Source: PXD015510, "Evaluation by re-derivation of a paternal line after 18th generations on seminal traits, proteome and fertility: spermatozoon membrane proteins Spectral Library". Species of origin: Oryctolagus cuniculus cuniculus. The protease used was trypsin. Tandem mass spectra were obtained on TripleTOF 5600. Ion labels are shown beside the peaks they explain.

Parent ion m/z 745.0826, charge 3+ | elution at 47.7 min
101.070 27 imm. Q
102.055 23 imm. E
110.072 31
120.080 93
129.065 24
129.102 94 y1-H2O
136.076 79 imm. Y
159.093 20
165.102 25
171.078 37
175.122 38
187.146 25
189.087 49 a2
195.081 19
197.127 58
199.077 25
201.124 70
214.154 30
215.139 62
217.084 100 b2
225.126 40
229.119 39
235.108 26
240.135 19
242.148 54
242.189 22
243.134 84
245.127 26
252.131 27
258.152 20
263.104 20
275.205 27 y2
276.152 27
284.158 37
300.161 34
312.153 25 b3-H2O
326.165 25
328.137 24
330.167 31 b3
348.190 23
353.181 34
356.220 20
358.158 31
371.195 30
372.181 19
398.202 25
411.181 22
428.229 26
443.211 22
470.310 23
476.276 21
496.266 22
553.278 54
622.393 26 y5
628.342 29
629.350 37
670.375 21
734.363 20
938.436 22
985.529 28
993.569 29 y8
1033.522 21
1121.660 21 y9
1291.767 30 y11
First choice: TDLELQIEGLKEELAYLKK
Certainty: fairly high
PTMs: none; Chemical formula: C101H169N23O33; Bonds covered: 7 of 18; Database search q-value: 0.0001; Protein: Keratin, type I cytoskeletal 19 (KRT15, A0A5F9CRZ7); Observed mass: 2232.226 Da